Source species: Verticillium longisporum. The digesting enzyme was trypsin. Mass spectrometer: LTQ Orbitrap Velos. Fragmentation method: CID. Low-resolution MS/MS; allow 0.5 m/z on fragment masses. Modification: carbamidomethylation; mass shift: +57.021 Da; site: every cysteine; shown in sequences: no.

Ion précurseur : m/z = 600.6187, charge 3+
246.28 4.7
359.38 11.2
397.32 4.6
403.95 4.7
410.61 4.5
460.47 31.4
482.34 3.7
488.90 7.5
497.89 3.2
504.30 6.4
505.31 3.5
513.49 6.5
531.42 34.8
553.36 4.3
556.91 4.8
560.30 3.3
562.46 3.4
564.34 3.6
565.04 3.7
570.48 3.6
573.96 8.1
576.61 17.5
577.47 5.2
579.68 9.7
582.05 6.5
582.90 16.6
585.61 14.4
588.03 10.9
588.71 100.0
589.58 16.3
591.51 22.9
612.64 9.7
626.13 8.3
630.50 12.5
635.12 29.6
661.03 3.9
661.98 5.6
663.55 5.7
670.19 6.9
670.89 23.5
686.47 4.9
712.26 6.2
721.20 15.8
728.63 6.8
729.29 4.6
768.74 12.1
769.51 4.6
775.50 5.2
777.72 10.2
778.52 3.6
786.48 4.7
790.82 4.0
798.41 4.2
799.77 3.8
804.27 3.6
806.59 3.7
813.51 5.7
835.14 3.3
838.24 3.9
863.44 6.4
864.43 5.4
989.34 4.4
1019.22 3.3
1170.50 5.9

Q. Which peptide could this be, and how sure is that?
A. AMWAAM[+15.9949]KSDTKSDVSR
Chance of being right: 0.95
Also possible: -

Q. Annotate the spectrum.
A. 497.89 -> y9++, 635.12 -> y11++, 670.89 -> y12++, 460.47 -> b4, 531.42 -> b5, 813.51 -> b15++